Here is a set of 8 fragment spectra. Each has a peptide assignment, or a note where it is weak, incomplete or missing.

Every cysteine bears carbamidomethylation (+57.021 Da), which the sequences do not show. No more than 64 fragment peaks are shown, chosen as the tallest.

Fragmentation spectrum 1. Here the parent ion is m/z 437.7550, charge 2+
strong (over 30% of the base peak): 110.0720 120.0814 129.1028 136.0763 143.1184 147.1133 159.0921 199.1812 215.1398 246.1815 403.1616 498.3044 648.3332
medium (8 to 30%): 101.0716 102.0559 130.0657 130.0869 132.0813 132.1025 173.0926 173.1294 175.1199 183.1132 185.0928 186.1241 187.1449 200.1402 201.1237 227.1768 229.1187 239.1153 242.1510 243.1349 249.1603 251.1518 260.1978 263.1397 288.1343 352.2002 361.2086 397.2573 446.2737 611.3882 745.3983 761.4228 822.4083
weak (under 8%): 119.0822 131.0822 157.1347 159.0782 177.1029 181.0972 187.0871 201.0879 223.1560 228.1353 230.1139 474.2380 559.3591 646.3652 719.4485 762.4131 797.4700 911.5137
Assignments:
129.1028	y1-H2O
199.1812	a2
648.3332	y5
159.0921	imm(W)
147.1133	y1
246.1815	y2
403.1616	TWD internal
130.0869	y1-NH3
227.1768	b2
761.4228	y6
361.2086	y3
Possible identities:
#1 LLTWDVK (80%)

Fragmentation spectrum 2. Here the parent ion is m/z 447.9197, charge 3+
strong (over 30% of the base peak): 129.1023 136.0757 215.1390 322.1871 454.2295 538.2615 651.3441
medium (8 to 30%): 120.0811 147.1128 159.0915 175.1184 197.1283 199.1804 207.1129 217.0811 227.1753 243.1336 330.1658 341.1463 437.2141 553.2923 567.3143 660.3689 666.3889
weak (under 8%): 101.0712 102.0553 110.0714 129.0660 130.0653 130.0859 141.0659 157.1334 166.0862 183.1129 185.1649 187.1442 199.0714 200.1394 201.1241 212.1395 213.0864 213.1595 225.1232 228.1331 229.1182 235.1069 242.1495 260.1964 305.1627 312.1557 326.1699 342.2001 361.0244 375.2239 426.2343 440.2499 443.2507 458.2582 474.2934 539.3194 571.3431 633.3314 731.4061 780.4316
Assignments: none made
Possible identities: unknown

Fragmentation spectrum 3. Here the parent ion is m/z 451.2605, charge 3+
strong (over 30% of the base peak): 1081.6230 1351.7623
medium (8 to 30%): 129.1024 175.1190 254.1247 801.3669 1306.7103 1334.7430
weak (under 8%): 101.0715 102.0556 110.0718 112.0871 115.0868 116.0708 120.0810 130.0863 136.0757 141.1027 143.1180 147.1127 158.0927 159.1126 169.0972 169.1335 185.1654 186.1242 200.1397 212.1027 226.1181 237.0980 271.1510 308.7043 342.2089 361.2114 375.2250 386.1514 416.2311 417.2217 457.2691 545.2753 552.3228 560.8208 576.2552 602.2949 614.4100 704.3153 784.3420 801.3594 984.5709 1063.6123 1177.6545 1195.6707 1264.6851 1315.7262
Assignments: none made
Possible identities: not identified

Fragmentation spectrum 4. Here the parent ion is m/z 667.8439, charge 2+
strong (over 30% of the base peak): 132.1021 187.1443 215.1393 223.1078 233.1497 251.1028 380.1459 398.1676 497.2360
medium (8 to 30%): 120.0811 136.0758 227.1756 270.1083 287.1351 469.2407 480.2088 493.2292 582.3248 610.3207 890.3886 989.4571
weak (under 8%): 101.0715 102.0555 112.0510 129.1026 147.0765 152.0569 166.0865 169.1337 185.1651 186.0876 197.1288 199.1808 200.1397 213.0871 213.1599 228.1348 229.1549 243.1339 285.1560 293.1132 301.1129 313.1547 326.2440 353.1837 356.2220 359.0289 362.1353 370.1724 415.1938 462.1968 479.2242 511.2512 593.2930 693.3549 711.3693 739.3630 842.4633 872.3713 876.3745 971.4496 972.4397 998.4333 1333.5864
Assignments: none made
Possible identities: unidentified

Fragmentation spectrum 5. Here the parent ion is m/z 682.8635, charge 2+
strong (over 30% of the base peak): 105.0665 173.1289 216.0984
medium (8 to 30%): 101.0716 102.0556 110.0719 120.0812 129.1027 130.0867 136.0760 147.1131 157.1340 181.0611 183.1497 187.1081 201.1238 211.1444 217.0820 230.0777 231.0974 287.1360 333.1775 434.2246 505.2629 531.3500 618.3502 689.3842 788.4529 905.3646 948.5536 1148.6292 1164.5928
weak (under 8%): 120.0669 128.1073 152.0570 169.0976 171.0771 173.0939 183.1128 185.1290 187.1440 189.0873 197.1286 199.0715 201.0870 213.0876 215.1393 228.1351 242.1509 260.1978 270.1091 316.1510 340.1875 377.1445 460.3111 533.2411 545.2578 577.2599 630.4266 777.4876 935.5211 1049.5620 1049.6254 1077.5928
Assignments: none made
Possible identities: unassigned

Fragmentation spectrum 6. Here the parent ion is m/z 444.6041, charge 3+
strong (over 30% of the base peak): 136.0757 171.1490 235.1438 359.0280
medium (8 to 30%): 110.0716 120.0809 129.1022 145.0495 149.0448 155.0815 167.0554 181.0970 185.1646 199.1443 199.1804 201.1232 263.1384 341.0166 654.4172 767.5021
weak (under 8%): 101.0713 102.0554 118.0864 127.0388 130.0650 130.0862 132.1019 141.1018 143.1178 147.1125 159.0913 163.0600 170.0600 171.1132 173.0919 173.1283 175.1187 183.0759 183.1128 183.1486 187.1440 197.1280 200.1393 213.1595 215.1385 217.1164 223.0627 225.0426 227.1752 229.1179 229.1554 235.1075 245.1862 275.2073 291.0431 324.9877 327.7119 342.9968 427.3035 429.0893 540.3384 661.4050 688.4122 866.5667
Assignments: none made
Possible identities: none found

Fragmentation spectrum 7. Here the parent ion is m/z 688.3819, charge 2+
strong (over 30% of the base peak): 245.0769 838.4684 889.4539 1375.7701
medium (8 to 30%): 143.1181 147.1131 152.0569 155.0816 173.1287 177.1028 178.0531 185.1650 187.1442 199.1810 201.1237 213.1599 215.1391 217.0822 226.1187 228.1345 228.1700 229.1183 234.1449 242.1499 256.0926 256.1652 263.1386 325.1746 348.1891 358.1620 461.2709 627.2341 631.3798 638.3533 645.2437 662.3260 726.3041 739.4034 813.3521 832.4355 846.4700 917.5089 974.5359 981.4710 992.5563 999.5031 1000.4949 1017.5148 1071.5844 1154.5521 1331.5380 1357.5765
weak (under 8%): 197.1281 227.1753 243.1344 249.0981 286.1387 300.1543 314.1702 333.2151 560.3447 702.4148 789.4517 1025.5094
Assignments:
147.1131	y1
999.5031	b11-NH3
228.1700	y2-H2O
631.3798	y6
461.2709	y4
702.4148	y7
Possible identities:
#1 [-17.0265]-QSPPAIPALGTNVK (50%)

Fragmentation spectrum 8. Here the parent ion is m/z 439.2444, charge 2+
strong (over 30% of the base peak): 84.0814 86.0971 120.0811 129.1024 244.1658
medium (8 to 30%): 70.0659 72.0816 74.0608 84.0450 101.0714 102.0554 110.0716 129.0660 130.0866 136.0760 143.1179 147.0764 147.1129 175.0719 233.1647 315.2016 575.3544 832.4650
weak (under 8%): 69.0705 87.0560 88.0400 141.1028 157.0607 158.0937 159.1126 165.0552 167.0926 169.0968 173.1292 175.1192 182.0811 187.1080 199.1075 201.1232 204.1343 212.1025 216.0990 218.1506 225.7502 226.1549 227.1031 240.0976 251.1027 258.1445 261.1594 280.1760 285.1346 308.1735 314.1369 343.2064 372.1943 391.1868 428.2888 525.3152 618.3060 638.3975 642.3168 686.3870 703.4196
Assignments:
86.0971	imm(L/I)
120.0811	imm(F)
129.1024	y1-H2O
84.0814	imm(K-NH3)
244.1658	y2
101.0714	imm(Q)
70.0659	imm(P)
147.0764	a2
147.1129	y1
84.0450	imm(Q-NH3)
130.0866	y1-NH3
315.2016	y3
233.1647	FL-CO internal
175.0719	b2
575.3544	y5
261.1594	FL internal
226.1549	y2-H2O
686.3870	y6-NH3
428.2888	y4
141.1028	AP-CO internal
216.0990	SQ internal
157.0607	b2-H2O
169.0968	AP internal
703.4196	y6
Possible identities:
#1 SSQFLAPK (90%)
Formula: C40H64N10O12; Theoretical neutral mass: 876.4705 Da; Share of listed intensity explained: 66%; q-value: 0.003; Order taken from the database: none

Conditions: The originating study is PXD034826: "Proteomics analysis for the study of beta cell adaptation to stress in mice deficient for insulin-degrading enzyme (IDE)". The sample derives from Mus musculus. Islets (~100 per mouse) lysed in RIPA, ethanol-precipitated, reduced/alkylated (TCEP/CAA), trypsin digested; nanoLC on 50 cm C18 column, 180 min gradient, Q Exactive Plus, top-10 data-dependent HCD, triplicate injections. Enzyme: trypsin. Multiply charged fragments may be listed at their singly charged m/z, since the data were charge-deconvoluted.